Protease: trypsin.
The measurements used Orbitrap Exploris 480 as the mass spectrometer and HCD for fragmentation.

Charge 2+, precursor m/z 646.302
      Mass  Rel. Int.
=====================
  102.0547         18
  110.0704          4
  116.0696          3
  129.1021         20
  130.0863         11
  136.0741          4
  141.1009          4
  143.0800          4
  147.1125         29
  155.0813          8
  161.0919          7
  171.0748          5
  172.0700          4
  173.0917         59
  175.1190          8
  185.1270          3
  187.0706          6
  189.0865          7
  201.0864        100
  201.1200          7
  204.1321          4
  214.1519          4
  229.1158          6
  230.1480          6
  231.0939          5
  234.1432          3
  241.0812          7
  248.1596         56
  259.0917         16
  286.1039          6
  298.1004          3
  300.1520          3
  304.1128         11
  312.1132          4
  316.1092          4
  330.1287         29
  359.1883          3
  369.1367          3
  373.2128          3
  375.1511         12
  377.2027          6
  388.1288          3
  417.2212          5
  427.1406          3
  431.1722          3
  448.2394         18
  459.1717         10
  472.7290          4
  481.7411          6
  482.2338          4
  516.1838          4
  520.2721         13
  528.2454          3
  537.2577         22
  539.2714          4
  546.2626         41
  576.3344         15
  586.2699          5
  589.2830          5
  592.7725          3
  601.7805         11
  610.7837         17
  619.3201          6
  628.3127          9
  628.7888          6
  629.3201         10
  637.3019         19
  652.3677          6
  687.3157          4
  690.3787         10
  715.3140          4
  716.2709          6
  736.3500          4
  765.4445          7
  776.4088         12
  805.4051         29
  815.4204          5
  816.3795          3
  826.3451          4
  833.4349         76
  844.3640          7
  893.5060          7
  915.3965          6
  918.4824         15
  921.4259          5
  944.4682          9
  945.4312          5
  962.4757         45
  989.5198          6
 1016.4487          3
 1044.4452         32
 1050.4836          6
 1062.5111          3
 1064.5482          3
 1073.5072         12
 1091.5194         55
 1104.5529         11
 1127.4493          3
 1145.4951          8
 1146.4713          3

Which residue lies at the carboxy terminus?
Lysine, i.e. K.

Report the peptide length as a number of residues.
Residues: 12.

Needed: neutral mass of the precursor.
By the relation M = (m/z − 1.00728) × 2, M is 1290.589 Da.

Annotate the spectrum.
147.1125 is y1 +K; 248.1596 is y2 +T; 377.2027 is y3 +E; 448.2394 is y4 +A; 576.3344 is y5 +K; 776.4088 is y7 +EA; 833.4349 is y8 +G; 417.2212 is y8^2; 962.4757 is y9 +E; 481.7411 is y9^2; 1091.5194 is y10 +E; 546.2626 is y10^2; 610.7837 is y11^2 +E; 201.0864 is b2 +AE; 330.1287 is b3 +E; 459.1717 is b4 +E; 716.2709 is b7 +GEA; 844.3640 is b8 +K; 915.3965 is b9 +A; 1044.4452 is b10 +E; 1145.4951 is b11 +T; 129.1021 is y1-H2O; 130.0863 is y1-NH3; 230.1480 is y2-H2O; 359.1883 is y3-H2O; 815.4204 is y8-H2O; 944.4682 is y9-H2O; 1073.5072 is y10-H2O; 537.2577 is y10-H2O^2; 601.7805 is y11-H2O^2; 173.0917 is a2; 1016.4487 is a10; 637.3019 is p-H2O^2; 187.0706 is int. EG; 241.0812 is int. EE-H2O; 259.0917 is int. EE; 102.0547 is Imm-E

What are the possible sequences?
AEEEGEAKAETK (prob. 0.99)

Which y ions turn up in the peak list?
y1, y2, y3, y4, y5, y7, y8, y9, y10 and y11.

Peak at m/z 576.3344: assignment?
m/z 576.3344: y5, the last 5 residues (KAETK), charge 1+.

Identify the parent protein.
Trigger factor (tig, Q1MHK9, Rhizobium johnstonii), residues 442 to 453 (not unique: other genes encoding it, 1).

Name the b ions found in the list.
b2, b3, b4, b7, b8, b9, b10 and b11.